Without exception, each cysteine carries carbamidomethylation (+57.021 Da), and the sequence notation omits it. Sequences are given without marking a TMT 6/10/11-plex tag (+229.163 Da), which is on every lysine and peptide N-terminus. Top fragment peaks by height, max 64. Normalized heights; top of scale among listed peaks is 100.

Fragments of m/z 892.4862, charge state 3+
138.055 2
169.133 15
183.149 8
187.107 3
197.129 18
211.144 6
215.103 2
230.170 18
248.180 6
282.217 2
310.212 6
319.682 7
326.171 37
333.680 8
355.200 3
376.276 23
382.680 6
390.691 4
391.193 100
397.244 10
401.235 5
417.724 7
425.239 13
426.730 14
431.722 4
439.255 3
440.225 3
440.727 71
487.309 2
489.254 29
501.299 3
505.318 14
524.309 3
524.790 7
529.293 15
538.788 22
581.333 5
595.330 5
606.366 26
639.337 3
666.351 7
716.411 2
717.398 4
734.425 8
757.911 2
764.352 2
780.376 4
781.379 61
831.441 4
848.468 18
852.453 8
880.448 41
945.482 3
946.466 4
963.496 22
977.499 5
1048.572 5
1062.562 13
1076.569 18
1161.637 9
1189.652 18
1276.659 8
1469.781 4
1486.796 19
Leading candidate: GNQHDVPVIPLDVVDNQTEK
Match probability: 0.99
PTMs: only the fixed ones
Chemical formula: C111[13C]8H193N29[15N]2O38
Calculated mass: 2674.4332 Da
Precursor mass error: +1.3 ppm
Matched intensity: 91%
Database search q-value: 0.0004
Organism: Homo sapiens
Precursor neutral mass: 2674.437 Da
Marked peaks:
m/z 169.133: internal VP-CO
m/z 183.149: internal IP-CO
m/z 187.107: internal DV-CO
m/z 197.129: internal VP
m/z 211.144: internal IP
m/z 215.103: internal DV
m/z 230.170: tag ion
m/z 310.212: internal PVI
m/z 326.171: internal PLD
m/z 333.680: b4^2
m/z 376.276: y1
m/z 382.680: b5-NH3^2
m/z 391.193: b5^2
m/z 401.235: b2
m/z 425.239: internal PLDV
m/z 431.722: b6-H2O^2
m/z 439.255: internal IPLD
m/z 440.727: b6^2
m/z 487.309: y2-H2O
m/z 489.254: b7^2
m/z 501.299: a3
m/z 505.318: y2
m/z 524.309: internal PLDVV
m/z 529.293: b3
m/z 538.788: b8^2
m/z 595.330: b9^2
m/z 606.366: y3
m/z 639.337: internal PLDVVD
m/z 666.351: b4
m/z 716.411: y4-H2O
m/z 717.398: y4-NH3
m/z 734.425: y4
m/z 757.911: b12^2
m/z 764.352: b5-NH3
m/z 781.379: b5
m/z 831.441: y5-NH3
m/z 848.468: y5
m/z 852.453: a6
m/z 880.448: b6
m/z 945.482: y6-H2O
m/z 946.466: y6-NH3
m/z 963.496: y6
m/z 977.499: b7
m/z 1048.572: a8
m/z 1062.562: y7
m/z 1076.569: b8
m/z 1161.637: y8
m/z 1189.652: b9
m/z 1276.659: y9
m/z 1469.781: y11-NH3
m/z 1486.796: y11

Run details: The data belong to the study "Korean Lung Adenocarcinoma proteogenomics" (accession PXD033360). Organism: Homo sapiens. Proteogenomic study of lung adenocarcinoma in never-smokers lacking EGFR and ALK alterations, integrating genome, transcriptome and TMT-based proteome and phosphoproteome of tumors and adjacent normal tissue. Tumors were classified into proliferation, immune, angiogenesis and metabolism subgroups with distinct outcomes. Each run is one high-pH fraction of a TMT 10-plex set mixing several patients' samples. Proteins were subjected to digestion with trypsin. Peptides were fragmented with HCD and the spectra were recorded on Q Exactive.